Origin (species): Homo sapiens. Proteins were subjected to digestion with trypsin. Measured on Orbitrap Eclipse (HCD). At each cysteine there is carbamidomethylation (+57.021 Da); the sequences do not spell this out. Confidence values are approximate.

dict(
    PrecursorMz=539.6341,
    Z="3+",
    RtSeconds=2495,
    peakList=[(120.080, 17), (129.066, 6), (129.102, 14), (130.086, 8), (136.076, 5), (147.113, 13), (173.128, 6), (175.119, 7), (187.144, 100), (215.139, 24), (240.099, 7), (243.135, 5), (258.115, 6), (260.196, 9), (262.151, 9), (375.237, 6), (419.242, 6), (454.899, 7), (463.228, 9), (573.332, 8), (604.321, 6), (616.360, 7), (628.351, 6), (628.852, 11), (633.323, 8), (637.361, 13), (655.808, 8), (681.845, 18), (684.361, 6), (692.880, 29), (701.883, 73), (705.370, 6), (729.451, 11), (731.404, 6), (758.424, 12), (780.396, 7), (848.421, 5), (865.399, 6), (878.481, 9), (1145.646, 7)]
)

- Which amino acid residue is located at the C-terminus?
  Lysine, symbol K.

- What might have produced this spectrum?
  TLEQSNSKLEVQIK, probability 99%

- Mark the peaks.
  y1-H2O at 129.102 | y1-NH3 at 130.086 | y1 at 147.113 | a2 at 187.144 | b2 at 215.139 | int. LE at 243.135 | y2 at 260.196 | y10++ at 573.332 | y5 at 616.360 | y11-H2O++ at 628.351 | y11-NH3++ at 628.852 | y11++ at 637.361 | y12-H2O++ at 692.880 | y12++ at 701.883 | y6 at 729.451 | y13++ at 758.424 | y10 at 1145.646
Likely interfering peptide: DPCTANPFR, 2+, precursor 539.24. Ions: y1 at 175.119 | y3 at 419.242 | y5 at 604.321 | y6 at 705.370 | y7 at 865.399